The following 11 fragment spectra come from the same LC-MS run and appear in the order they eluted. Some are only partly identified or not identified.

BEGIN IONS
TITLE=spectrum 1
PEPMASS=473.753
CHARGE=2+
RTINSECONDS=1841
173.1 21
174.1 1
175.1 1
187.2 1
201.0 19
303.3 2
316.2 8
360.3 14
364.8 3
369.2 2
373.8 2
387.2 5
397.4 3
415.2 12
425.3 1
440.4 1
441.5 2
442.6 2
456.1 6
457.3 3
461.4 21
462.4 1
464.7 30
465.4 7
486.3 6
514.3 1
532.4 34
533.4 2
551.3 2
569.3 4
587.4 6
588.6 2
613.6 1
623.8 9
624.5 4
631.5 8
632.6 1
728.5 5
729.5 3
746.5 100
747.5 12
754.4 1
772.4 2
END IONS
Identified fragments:
ion	m/z
a2+	173.1
b2+	201.0
y2+	303.3
b3+	316.2
y3+	360.3
y7-H2O++	364.8
b4-H2O+	397.4
b4+	415.2
y4+	461.4
y4+ 13C	462.4
prec-H2O++	464.7
b5+	486.3
y5+	532.4
y5+ 13C	533.4
b6-H2O+	569.3
b6+	587.4
y6+	631.5
y6+ 13C	632.6
y7-H2O+	728.5
y7+	746.5
y7+ 13C	747.5
b8+	772.4
Peptide: TVDVATGQR (99%)
Share of listed intensity explained: 85% | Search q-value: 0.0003

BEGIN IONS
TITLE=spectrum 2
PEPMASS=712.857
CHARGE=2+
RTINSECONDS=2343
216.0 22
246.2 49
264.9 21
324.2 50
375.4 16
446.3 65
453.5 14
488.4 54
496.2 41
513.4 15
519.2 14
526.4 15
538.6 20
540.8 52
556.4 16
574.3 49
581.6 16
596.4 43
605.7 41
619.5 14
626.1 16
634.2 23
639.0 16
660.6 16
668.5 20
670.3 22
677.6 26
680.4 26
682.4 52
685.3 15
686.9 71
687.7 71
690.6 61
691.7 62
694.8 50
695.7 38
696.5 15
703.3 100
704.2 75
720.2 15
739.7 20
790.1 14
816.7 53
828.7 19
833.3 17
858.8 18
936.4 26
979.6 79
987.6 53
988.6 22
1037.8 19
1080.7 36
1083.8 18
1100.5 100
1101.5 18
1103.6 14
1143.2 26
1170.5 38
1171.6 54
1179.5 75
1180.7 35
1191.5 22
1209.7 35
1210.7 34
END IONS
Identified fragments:
ion	m/z
b2+	216.0
y2+	246.2
y3+	375.4
y4+ or b4+	446.3
y9++	540.8
y5-H2O+	556.4
y5+	574.3
y10++	605.7
b11++	626.1
y11-H2O++	660.6
y6+	687.7
b6-H2O+	720.2
y7+	816.7
b7-H2O+	833.3
y8+	979.6
y9+	1080.7
b10+	1179.5
b10+ 13C	1180.7
y10+	1209.7
Peptide: SQETYELKAEAR (99%)
Share of listed intensity explained: 34% | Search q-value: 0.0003

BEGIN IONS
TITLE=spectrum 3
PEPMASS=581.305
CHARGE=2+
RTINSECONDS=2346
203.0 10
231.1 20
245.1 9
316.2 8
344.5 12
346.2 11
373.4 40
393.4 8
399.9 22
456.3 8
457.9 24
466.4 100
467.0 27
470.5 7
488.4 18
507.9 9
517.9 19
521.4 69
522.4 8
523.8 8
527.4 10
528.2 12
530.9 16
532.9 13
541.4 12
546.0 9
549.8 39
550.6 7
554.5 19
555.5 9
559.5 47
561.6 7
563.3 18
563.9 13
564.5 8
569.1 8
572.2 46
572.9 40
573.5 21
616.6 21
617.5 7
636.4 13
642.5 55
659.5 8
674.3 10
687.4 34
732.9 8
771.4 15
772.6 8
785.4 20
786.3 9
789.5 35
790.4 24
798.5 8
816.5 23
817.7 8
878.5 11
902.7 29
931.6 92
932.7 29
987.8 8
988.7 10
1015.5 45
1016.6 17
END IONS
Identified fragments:
ion	m/z
a2+	203.0
b2+	231.1
y6++	344.5
b3+	346.2
y3+	373.4
y8++	466.4
y4-H2O+	470.5
y4+	488.4
b5-H2O+	528.2
y9++	530.9
prec-H2O++	572.2
y5+	616.6
y5+ 13C	617.5
b6+	674.3
y6+	687.4
b7-H2O+	771.4
b7-H2O+ 13C	772.6
b7+	789.5
y7-H2O+	798.5
y7+	816.5
y8+	931.6
y8+ 13C	932.7
b9+	1015.5
b9+ 13C	1016.6
Peptide: TEDEAKDIIK (99%)
Share of listed intensity explained: 48% | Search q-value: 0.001

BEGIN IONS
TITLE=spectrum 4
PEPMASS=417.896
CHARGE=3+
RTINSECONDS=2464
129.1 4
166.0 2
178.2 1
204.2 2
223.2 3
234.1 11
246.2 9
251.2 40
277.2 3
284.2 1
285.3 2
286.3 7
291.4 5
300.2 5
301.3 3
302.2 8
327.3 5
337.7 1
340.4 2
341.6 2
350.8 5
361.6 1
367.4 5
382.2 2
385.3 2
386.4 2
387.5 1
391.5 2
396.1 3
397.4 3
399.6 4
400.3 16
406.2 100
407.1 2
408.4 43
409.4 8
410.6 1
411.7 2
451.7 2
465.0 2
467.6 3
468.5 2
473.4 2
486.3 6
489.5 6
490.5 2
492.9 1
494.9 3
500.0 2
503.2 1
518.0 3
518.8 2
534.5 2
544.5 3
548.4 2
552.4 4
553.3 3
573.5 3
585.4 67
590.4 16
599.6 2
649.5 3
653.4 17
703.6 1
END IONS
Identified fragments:
ion	m/z
b6++	300.2
y6++	327.3
b7++	350.8
b5+	486.3
y5+	552.4
y6+	653.4
Peptide: KAAQSLTSNFGK (90%)
Share of listed intensity explained: 9% | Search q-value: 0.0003

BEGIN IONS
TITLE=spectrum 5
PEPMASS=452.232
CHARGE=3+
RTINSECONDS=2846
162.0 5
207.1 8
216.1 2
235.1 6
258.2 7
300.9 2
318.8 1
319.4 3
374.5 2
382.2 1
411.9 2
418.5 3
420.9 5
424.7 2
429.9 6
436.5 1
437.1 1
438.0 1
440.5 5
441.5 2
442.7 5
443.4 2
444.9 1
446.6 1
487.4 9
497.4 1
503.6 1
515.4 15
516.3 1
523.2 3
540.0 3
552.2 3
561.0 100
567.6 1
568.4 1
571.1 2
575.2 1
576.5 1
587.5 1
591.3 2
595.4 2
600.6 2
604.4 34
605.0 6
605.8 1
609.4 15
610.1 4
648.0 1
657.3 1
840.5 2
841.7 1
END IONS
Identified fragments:
ion	m/z
a2+	207.1
b2+	235.1
y5++	258.2
y8++	429.9
y9++	487.4
y5+	515.4
y5+ 13C	516.3
y10++	561.0
y11-H2O++	595.4
y11++	604.4
b7+	840.5
Peptide: FSFDQSKPVGSR (99%)
Share of listed intensity explained: 66% | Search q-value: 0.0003

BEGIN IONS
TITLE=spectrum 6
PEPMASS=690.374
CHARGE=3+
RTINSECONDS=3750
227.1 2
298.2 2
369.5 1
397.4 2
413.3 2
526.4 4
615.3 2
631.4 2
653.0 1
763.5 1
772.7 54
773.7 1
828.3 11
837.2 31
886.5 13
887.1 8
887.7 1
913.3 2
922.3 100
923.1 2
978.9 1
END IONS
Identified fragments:
ion	m/z
b2+	227.1
b3+	298.2
b4+	397.4
b5+	526.4
y16++	772.7
y17-H2O++ or y17-NH3++	828.3
y17++	837.2
y18++	886.5
y19++	922.3
Peptide: IIAVEPADSPILSGGNPGPHK (90%)
Share of listed intensity explained: 90% | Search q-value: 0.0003

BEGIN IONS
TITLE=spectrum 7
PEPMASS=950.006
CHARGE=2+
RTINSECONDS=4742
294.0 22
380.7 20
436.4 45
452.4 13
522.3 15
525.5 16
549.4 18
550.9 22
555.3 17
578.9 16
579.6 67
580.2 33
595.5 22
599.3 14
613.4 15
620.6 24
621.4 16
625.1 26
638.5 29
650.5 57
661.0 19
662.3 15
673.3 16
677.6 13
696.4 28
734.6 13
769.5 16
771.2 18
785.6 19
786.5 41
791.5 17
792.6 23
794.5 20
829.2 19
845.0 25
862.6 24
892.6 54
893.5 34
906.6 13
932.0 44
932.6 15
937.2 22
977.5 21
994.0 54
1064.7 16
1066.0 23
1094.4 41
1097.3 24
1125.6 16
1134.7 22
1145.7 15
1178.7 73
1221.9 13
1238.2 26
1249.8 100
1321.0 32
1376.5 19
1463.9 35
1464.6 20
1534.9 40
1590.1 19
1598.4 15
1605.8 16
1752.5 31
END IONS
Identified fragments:
ion	m/z
y4+	436.4
a5+	452.4
y5+	549.4
b6+	579.6
y6+	620.6
b7+	650.5
y15++	661.0
y7+	677.6
y8+	734.6
y9+	791.5
y19-H2O++	829.2
y10+	892.6
y10+ 13C	893.5
b10-H2O+ or y11-NH3+	932.6
y12+	1064.7
y13+	1178.7
y14+	1249.8
y15+	1321.0
b17+	1463.9
b18+	1534.9
Peptide: [Gln->pyro-Glu]-QIVGVVAANDGTGGGAIAAFK (99%)
Share of listed intensity explained: 42% | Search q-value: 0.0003

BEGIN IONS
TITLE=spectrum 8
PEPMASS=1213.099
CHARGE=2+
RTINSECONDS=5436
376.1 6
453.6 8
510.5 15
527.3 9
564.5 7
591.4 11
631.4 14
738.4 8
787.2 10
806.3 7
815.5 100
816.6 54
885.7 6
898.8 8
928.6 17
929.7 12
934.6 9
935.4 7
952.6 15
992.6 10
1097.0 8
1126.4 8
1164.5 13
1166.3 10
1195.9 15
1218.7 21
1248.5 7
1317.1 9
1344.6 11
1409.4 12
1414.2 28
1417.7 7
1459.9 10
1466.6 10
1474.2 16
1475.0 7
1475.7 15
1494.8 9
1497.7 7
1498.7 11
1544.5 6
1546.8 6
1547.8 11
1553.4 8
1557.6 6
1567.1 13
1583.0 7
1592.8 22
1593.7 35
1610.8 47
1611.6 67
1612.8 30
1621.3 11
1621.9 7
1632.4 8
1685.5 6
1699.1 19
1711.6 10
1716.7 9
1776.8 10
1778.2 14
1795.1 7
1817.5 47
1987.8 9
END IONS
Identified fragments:
ion	m/z
b6-H2O+	591.4
y5+	631.4
y7+	815.5
y7+ 13C	816.6
y8+	928.6
y8+ 13C	929.7
b9-H2O+	934.6
b9+	952.6
b14+	1497.7
a15+	1583.0
b15-H2O+	1592.8
b15+	1610.8
b17+	1795.1
Peptide: AYSGETPVFGPDYLIPSPFDPR (60%)

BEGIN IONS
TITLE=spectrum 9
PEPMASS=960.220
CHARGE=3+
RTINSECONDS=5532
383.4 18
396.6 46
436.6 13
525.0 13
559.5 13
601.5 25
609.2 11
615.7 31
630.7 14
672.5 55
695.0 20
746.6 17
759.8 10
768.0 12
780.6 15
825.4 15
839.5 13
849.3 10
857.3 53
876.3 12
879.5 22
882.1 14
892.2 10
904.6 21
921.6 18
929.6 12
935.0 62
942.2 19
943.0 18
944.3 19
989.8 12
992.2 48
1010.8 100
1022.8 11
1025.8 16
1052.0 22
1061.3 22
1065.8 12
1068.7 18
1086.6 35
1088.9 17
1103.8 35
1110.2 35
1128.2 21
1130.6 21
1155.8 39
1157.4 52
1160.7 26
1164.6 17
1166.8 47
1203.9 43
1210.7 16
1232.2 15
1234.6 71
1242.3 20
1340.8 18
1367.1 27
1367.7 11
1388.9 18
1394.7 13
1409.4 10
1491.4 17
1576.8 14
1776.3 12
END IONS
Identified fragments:
ion	m/z
y5+	601.5
y6+	672.5
y13++	695.0
y7+	759.8
y16++	857.3
y17++	935.0
y9+	989.8
b11+	1010.8
y10+	1103.8
b12+	1166.8
b27++	1367.1
y13+	1388.9
b18+	1776.3
Peptide: ALTSAVLAGLIRPQVADVNMVSAPIMIK (90%)
Share of listed intensity explained: 31% | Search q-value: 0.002

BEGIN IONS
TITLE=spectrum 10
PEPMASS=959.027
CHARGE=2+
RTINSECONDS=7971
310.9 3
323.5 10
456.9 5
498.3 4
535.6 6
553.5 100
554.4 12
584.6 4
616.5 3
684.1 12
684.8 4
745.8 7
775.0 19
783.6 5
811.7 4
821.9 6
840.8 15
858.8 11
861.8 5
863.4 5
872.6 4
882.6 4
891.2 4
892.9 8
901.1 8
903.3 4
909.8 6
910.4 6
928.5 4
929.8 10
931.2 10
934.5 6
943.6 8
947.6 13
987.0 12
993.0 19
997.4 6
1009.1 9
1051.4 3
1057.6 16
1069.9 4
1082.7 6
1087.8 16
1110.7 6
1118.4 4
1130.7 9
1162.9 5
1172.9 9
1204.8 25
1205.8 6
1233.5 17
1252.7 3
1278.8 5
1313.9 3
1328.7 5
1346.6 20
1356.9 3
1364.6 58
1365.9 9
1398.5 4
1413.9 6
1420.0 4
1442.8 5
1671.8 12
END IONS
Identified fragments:
ion	m/z
y5+	553.5
y5+ 13C	554.4
y6+	684.1
y7+	783.6
b12+	1233.5
y13-NH3+	1328.7
b13-H2O+	1346.6
b13+	1364.6
b16+	1671.8
Peptide: TIIMLTADAFGVMPPIAR (90%)
Share of listed intensity explained: 38% | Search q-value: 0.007

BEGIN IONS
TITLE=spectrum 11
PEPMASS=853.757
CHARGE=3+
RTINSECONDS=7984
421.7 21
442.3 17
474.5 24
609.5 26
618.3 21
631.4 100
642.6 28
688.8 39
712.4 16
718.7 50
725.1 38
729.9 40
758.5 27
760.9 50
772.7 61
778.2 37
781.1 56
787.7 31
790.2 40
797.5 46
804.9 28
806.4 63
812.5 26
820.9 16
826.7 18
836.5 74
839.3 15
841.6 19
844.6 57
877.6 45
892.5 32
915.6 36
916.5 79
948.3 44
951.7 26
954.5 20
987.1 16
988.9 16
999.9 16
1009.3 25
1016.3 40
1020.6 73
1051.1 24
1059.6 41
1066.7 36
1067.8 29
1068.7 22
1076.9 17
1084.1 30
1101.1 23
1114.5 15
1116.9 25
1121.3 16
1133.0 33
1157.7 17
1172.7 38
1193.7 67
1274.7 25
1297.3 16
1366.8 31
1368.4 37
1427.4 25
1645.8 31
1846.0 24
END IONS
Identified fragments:
ion	m/z
b4+	442.3
b6+	718.7
y7+	729.9
b14++	778.2
y15++	806.4
y8+	892.5
b17++	951.7
b18++	987.1
y9-NH3+	988.9
y19++	1059.6
y10+	1076.9
b20++	1101.1
b21++	1157.7
Peptide: AQEIYIVMSGEMMALYAANNIAR (90%)
Share of listed intensity explained: 18% | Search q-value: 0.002

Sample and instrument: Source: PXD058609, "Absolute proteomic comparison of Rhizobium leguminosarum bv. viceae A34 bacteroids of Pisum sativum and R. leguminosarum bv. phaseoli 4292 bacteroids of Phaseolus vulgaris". Bacteroids purified from nodules, proteins acetone-precipitated, reduced, alkylated, digested with trypsin/Lys-C, spiked with Hi3 Phos B standard; nanoACQUITY UPLC 100 min gradient, LTQ-Orbitrap. The sample: material: root nodule bacteroids. The sample was digested using trypsin. Fragmentation: CID; instrument: LTQ Orbitrap. Fragment m/z values are accurate only to about 0.5.